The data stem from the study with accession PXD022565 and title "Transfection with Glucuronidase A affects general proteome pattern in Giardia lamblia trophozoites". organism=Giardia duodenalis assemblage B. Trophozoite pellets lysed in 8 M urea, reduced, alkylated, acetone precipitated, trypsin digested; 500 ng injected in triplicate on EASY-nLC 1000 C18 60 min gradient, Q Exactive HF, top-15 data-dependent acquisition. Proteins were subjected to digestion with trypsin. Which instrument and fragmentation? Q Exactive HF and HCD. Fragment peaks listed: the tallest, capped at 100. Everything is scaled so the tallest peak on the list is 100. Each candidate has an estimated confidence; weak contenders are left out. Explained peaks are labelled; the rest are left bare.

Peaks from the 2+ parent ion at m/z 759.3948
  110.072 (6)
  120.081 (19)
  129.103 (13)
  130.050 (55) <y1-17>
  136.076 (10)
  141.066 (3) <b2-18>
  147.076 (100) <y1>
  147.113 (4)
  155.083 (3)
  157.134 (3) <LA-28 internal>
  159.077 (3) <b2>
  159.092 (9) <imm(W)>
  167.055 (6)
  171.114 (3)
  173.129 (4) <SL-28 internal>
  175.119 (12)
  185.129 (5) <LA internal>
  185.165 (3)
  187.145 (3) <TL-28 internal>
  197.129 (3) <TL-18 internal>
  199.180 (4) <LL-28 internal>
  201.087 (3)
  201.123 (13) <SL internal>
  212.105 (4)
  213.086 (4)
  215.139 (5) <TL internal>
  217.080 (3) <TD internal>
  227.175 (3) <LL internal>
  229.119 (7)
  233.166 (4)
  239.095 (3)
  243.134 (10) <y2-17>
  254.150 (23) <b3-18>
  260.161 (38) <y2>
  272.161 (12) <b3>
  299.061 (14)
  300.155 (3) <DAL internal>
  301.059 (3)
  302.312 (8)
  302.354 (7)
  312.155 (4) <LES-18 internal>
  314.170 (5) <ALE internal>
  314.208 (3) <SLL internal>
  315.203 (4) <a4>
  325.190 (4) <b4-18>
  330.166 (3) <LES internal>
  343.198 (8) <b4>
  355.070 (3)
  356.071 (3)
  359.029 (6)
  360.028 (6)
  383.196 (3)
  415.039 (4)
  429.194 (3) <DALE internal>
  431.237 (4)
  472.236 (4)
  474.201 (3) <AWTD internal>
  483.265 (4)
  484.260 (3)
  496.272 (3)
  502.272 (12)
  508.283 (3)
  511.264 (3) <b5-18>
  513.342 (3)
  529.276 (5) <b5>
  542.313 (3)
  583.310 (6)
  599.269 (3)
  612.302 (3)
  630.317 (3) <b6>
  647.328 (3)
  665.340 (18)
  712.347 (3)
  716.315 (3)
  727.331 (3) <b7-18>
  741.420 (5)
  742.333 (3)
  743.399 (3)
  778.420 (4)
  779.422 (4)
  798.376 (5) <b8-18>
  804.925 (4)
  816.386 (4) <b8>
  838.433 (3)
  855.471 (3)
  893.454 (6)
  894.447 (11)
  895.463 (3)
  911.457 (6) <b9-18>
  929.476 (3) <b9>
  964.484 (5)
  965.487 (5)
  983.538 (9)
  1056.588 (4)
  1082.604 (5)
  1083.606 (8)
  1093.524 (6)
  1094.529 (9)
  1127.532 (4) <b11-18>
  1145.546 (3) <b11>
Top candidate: GTLAWTDALESLLQ, near certain
Modified residues: none; Chemical formula: C68H108N16O23; Calculated mass: 1516.7773 Da; Mass error: -1.5 ppm; Bonds covered: 10 of 13; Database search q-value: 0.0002; Residues the ladder does not order: G1-T2, D7-A8, E10-S11